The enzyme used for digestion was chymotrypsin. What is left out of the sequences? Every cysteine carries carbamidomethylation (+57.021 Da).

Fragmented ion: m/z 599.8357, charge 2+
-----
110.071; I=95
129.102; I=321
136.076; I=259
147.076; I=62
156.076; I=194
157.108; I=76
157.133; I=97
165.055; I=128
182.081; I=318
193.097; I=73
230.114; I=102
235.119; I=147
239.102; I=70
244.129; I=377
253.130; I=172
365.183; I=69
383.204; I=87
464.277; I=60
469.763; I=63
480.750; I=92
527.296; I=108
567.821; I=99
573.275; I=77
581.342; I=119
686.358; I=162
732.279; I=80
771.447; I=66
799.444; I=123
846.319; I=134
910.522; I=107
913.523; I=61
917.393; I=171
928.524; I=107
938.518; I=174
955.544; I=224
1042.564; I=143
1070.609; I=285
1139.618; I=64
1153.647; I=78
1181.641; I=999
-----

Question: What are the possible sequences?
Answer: RNSSQIIRPQ
Match probability: 0.99

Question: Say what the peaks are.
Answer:
147.076 → y1
244.129 → y2
928.524 → y8
1042.564 → y9
573.275 → b5
686.358 → b6
799.444 → b7
955.544 → b8
383.204 → y3-NH3
938.518 → b8-NH3
469.763 → b8-NH3(2+)
771.447 → a7

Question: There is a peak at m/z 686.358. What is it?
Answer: That's b6 at m/z 686.358, in other words the first 6 residues (RNSSQI), charge 1+.

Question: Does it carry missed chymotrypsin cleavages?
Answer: There are none.

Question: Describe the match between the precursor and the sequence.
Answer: Computed m/z 599.8362, giving -0.8 ppm error.

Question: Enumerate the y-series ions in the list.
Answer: y1, y2, y8 and y9.